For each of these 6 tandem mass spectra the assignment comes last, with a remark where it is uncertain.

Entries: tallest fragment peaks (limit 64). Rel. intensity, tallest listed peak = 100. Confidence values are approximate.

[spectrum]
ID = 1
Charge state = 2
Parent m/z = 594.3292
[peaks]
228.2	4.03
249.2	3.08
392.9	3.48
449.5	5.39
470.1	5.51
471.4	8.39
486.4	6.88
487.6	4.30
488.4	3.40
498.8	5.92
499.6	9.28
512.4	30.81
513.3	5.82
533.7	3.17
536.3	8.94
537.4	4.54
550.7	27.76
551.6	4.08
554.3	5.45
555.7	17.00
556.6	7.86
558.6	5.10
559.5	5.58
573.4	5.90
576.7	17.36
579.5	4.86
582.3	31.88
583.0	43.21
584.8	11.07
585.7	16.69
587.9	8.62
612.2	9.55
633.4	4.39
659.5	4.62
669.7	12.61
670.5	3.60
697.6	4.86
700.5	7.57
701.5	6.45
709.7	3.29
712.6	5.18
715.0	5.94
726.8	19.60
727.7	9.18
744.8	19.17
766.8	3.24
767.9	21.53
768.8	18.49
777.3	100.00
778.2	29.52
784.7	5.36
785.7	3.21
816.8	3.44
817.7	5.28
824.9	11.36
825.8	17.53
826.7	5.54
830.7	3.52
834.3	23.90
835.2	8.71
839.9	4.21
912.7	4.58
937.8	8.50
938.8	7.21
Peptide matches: unidentified

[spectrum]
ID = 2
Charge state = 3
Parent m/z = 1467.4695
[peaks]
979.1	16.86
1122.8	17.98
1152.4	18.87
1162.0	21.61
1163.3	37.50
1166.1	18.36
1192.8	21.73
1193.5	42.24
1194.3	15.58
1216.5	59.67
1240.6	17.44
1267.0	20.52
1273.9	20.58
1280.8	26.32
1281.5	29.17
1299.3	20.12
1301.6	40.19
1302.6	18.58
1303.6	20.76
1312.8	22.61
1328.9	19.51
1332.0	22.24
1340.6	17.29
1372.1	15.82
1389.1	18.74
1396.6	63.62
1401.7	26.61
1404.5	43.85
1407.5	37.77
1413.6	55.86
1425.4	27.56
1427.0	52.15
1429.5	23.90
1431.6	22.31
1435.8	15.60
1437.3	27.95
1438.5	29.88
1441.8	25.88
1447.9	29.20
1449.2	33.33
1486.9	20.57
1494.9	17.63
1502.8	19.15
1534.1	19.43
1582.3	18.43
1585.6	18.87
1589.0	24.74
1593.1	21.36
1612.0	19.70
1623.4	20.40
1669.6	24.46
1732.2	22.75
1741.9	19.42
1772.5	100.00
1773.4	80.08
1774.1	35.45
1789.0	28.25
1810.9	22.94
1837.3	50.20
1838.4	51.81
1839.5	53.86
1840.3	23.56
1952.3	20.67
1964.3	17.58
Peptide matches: no reliable match

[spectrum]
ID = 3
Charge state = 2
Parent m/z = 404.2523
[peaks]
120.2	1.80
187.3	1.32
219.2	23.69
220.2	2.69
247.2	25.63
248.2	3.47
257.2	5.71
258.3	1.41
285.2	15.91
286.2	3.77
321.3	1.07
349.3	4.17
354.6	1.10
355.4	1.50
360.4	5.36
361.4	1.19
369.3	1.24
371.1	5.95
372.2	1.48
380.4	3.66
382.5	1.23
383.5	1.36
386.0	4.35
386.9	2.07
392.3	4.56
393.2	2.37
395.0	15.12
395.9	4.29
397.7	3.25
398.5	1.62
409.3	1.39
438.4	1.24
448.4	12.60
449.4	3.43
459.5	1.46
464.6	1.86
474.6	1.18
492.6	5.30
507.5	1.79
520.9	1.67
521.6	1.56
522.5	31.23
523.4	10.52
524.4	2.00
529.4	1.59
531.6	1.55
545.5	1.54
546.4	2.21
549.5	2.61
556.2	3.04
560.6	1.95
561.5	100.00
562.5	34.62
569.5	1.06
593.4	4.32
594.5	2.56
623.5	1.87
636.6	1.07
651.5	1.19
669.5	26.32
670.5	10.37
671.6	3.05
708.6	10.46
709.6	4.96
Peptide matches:
1. VFIVTTK [leaning, 75%]
2. another sequence or form [doubtful, 25%]
Fragment assignments: 248.2: y2, 349.3: y3, 448.4: y4, 561.5: y5, 708.6: y6, 247.2: b2, 360.4: b3, 219.2: a2, 361.4: b3 M+1, 449.4: y4 M+1, 562.5: y5 M+1, 709.6: y6 M+1

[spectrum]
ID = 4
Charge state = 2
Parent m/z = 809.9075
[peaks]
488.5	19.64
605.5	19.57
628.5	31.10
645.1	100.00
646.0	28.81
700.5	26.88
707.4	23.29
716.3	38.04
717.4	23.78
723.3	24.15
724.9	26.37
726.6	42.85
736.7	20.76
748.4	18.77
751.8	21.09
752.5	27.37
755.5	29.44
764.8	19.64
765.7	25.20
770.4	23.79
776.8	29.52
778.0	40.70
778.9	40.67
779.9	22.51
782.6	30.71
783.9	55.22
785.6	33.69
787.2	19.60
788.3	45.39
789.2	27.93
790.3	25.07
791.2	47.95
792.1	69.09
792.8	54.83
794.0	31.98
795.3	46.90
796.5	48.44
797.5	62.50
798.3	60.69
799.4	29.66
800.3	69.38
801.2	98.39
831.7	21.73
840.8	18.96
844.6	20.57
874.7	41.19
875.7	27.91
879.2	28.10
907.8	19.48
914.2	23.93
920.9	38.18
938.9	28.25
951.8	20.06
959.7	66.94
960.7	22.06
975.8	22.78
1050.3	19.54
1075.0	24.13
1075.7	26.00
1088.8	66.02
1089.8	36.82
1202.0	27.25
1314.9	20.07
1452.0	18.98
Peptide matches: no reliable match

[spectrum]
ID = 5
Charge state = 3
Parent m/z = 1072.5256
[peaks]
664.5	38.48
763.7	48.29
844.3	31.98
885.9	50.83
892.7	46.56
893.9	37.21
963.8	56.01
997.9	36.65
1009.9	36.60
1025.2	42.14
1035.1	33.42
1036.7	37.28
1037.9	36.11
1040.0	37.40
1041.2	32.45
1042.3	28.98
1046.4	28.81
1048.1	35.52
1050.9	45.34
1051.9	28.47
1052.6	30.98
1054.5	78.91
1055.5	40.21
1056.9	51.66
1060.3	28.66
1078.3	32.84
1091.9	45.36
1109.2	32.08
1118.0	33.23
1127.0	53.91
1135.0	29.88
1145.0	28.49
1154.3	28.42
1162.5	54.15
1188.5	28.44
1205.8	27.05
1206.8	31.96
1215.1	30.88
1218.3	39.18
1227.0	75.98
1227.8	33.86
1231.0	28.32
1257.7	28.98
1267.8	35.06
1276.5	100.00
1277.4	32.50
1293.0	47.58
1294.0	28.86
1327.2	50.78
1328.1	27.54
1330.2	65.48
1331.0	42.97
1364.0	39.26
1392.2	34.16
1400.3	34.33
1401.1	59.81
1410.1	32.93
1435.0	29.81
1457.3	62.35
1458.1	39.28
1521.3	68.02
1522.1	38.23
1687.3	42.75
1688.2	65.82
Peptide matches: none found

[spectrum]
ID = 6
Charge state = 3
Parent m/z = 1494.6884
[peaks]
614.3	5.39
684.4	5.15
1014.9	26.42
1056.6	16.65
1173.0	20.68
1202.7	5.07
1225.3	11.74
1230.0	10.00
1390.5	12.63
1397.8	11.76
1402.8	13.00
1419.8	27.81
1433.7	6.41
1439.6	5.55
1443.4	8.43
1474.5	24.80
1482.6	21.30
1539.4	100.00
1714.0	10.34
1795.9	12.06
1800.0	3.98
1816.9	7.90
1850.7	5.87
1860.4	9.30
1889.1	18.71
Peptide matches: no peptide assigned

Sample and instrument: The sample analysed here came from Selaginella moellendorffii. The enzyme used for digestion was trypsin. The data come from Orbitrap Fusion Lumos. Fragments were measured at unit resolution, so match them within 0.5 m/z.